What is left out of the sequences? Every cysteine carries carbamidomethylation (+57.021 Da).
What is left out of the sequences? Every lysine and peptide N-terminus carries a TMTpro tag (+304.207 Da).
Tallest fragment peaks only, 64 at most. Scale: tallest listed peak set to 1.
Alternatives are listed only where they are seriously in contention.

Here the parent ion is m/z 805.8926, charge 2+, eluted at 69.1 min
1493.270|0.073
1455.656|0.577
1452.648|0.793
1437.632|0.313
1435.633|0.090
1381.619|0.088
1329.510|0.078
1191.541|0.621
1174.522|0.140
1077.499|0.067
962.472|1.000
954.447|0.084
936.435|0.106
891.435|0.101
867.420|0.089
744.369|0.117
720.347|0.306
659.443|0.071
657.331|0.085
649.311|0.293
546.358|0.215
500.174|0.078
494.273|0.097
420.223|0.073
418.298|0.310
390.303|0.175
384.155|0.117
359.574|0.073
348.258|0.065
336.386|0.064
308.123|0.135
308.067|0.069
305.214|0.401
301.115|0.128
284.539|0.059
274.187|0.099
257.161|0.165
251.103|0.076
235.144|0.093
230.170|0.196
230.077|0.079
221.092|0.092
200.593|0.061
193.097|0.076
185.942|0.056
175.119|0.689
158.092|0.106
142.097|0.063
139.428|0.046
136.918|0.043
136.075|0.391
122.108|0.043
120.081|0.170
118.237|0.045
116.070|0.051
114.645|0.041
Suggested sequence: DNDAFSYGYVR
Match confidence: firm, 99%
Formula: C66[13C]7H104N16[15N]2O23
Calculated monoisotopic mass: 1609.7697 Da
Precursor error: +0.6 ppm
Intensity explained: 60%
Backbone bonds with an ion: 10 of 10
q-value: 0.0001
From protein: Zinc transporter 7 (Slc30a7, Q9JKN1)
Measured neutral mass: 1609.771 Da
Fragment matches: y8 at 962.47; y1 at 175.12; y10 at 1191.54; intact tag at 305.21; imm(Y) at 136.08; b4 at 720.35; b3 at 649.31; imm(F) at 120.08; y2-NH3 at 257.16; b8 at 1174.52; internal-SYG at 308.12; internal-NDA at 301.12; internal-YGY at 384.16; y6 at 744.37; b6-H2O at 936.44; y1-NH3 at 158.09; y7 at 891.44; y2 at 274.19; y4 at 494.27; internal-YG at 221.09; b5 at 867.42; y5 at 657.33; b6 at 954.45; internal-ND at 230.08; internal-YG-CO at 193.10; internal-SY at 251.10; y3-NH3 at 420.22; y9 at 1077.50

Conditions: The sample under study is from Mus musculus. The sample: material: chondrocytes; extract: total protein (unenriched); fraction: 07. The proteins were cleaved with trypsin. Measurements were performed with Orbitrap Fusion Lumos as the instrument.